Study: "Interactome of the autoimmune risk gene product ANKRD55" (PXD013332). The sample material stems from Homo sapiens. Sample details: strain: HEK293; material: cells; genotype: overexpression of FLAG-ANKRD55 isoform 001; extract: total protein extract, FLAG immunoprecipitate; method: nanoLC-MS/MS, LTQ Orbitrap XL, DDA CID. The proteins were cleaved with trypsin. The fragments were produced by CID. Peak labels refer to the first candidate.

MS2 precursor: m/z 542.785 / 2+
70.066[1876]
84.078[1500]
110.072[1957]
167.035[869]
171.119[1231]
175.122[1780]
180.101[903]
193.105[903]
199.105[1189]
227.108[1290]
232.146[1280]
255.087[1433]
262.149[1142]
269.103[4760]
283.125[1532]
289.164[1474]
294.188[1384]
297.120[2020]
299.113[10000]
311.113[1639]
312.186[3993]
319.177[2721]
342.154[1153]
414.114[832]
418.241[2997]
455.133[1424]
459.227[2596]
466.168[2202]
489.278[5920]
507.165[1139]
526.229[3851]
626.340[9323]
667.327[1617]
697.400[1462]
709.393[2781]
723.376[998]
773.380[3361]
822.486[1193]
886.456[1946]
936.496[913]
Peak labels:
- 175.122: y1 +R
- 319.177: y3 +SG
- 418.241: y4 +V
- 489.278: y5 +A
- 626.340: y6 +H
- 773.380: y7 +M(ox)
- 886.456: y8 +L
- 199.105: b2 +TP
- 312.186: b3 +L
- 459.227: b4 +M(ox)
- 667.327: b6 +HA
- 70.066: P immonium
- 110.072: H immonium
Call: TPLM(ox)HAVSGR
Assignment confidence: almost certain, 99%
Modified residues: oxidation on M4
Theoretical neutral mass: 1083.5495 Da
Share of listed intensity explained: 45%
Cleavages seen: 7 of 9
Source protein: Ankyrin repeat domain-containing protein 55 (ANKRD55, Q3KP44)
Species: Homo sapiens
Measured neutral mass: 1083.555 Da
Residues whose order the peaks leave open: T1-P2, S8-G9